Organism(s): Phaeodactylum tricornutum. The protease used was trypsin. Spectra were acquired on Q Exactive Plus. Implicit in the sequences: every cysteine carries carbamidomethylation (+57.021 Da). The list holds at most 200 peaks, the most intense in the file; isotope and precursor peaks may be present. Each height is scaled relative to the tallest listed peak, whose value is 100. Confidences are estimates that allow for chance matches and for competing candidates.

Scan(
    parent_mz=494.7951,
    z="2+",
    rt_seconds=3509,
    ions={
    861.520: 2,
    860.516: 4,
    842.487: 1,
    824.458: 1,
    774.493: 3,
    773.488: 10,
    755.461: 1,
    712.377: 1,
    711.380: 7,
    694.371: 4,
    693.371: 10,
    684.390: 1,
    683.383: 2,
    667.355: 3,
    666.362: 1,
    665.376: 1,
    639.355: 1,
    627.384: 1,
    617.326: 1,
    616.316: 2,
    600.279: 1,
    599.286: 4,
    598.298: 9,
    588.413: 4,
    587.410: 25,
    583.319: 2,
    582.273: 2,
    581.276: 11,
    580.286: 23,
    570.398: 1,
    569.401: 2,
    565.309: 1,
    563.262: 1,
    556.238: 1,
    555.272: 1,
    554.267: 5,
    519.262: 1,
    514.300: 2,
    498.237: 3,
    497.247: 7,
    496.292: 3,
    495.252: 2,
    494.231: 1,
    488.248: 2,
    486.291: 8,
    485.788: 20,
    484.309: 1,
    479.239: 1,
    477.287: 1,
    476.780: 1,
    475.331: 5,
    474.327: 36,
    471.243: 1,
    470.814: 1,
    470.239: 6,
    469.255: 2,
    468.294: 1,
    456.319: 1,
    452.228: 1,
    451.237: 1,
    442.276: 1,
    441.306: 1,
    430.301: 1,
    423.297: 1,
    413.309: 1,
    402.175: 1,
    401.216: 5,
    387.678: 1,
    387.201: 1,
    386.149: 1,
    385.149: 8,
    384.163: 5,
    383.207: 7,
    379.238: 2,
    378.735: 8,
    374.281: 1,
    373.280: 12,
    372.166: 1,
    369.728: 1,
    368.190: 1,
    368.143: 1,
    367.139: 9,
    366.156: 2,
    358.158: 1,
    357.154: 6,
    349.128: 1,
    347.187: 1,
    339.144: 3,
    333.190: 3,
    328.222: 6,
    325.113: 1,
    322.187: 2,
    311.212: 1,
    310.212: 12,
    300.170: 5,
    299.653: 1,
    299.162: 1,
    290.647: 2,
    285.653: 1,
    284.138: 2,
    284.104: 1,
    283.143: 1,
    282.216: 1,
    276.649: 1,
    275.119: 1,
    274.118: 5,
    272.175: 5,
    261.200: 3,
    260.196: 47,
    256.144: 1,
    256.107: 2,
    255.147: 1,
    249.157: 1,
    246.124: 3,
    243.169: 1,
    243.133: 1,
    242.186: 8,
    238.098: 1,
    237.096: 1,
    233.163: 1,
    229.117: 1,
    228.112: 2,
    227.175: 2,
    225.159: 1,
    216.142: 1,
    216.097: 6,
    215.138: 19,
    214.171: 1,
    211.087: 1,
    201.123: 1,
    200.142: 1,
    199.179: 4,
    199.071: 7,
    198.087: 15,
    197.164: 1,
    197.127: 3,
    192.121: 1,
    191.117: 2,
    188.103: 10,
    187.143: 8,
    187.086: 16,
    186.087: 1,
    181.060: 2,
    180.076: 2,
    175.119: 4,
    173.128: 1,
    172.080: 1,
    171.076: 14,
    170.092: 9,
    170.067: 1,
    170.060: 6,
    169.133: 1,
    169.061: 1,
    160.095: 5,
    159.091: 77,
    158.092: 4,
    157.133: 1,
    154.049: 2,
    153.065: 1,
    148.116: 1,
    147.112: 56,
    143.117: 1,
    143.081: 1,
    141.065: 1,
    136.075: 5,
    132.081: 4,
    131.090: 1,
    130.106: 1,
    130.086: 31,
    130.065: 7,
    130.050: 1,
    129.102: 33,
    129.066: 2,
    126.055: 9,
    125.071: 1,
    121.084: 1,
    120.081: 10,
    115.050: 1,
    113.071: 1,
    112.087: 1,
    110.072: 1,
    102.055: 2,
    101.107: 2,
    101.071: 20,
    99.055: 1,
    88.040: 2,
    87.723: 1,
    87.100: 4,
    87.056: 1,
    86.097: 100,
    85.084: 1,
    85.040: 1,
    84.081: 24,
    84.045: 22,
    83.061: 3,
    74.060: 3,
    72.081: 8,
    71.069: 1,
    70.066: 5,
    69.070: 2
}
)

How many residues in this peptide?
8 residues in total.

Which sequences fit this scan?
QSWLTILK - almost certain, 99%

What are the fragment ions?
immonium T (74.060), immonium Q-NH3 (84.045), immonium K-NH3 (84.081), immonium K-NH3 13C (85.084), immonium L/I (86.097), immonium L/I 13C (87.100), a1 (101.071), immonium K (101.107), y1-H2O (129.102), y1-NH3 (130.086), y1-NH3 13C (131.090), y1 (147.112), y1 13C (148.116), immonium W (159.091), immonium W 13C (160.095), internal-LT-CO (187.143), a2 (188.103), internal-LT-H2O (197.127), b2-H2O (198.087), b2-NH3 (199.071), internal-IL-CO (199.179), internal-LT (215.138), b2 (216.097), internal-LT 13C (216.142), internal-IL (227.175), y2-H2O (242.186), y2-NH3 (243.169), internal-SW-CO (246.124), internal-SW-H2O (256.107), y2 (260.196), y2 13C (261.200), internal-WL-CO (272.175), internal-SW (274.118), internal-SW 13C (275.119), internal-WL (300.170), internal-LTI-H2O (310.212), internal-LTI-H2O 13C (311.212), internal-LTI (328.222), y3 (373.280), y3 13C (374.281), y6-NH3 2+ (378.735), y6-NH3 2+ 13C (379.238), internal-WLT-H2O (383.207), b3-H2O (384.163), b3-NH3 (385.149), b3-NH3 13C (386.149), internal-SWL (387.201), internal-WLT (401.216), b3 (402.175), internal-LTIL (441.306), y4-H2O (456.319), y4 (474.327), y4 13C (475.331), prec-H2O 2+ (485.788), prec-H2O 2+ 13C (486.291), internal-SWLT (488.248), b4-H2O (497.247), b4-NH3 (498.237), internal-WLTI (514.300), y5-H2O (569.401), y5 (587.410), y5 13C (588.413), b5-H2O (598.298), b5-NH3 (599.286), b6-H2O (711.380), b6-H2O 13C (712.377), y6 (773.488), y6 13C (774.493), b7-H2O (824.458), y7 (860.516), y7 13C (861.520)

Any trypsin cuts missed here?
The peptide contains none.

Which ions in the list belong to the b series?
b2 and b3.